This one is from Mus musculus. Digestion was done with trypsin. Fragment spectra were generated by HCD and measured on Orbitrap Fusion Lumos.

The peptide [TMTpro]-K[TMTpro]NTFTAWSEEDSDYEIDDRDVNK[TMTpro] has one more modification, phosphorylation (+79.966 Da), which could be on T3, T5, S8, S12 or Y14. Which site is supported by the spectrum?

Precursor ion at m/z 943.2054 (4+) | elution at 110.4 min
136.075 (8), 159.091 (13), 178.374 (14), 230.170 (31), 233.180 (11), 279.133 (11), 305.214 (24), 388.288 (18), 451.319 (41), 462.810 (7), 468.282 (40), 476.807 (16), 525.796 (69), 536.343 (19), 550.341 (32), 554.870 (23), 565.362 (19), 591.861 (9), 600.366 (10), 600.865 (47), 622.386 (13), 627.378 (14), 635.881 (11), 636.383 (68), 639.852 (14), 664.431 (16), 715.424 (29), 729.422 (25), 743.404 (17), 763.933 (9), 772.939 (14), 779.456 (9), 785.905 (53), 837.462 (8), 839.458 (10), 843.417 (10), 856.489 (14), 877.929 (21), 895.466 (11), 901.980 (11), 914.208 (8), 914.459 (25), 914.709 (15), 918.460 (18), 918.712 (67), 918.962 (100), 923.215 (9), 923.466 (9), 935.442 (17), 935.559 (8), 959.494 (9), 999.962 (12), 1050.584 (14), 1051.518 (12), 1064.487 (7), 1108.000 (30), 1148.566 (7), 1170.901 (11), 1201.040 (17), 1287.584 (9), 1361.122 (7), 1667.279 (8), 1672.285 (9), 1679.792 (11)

A modification at S12 accounts for y10 2+ at 785.905 and y11 2+ at 843.417, whereas one at Y14 does not. The site that agrees with b8 2+ at 772.939, b10 2+ at 901.980 and b11 2+ at 959.494 is S12 and not S8. b5 2+ at 600.865, b6 2+ at 636.383 and b7 2+ at 729.422: consistent with S12, not with T5. [TMTpro]-K[TMTpro]NTFTAWSEEDS[Phospho]DYEIDDRDVNK[TMTpro], with S12 as the site.

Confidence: near certain, 99%
Fragment ions: 451.319 (y1); 565.362 (y2); 664.431 (y3); 779.456 (y4); 935.559 (y5); 468.282 (y5 2+); 1050.584 (y6); 525.796 (y6 2+); 639.852 (y8 2+); 785.905 (y10 2+); 843.417 (y11 2+); 476.807 (b3 2+); 550.341 (b4 2+); 600.865 (b5 2+); 636.383 (b6 2+); 729.422 (b7 2+); 772.939 (b8 2+); 837.462 (b9 2+); 901.980 (b10 2+); 959.494 (b11 2+); 877.929 (y12-H3PO4 2+); 935.442 (y13-H3PO4 2+); 999.962 (y14-H3PO4 2+); 1064.487 (y15-H3PO4 2+); 1108.000 (y16-H3PO4 2+); 1201.040 (y17-H3PO4 2+); 591.861 (b5-H2O 2+); 627.378 (b6-H2O 2+); 763.933 (b8-H2O 2+); 1051.518 (b13-H3PO4 2+); 918.712 (p-H3PO4 4+); 136.075 (imm Y); 159.091 (imm W); 305.214 (tag ion); 918.962 (p-H3PO4 4+ M+1)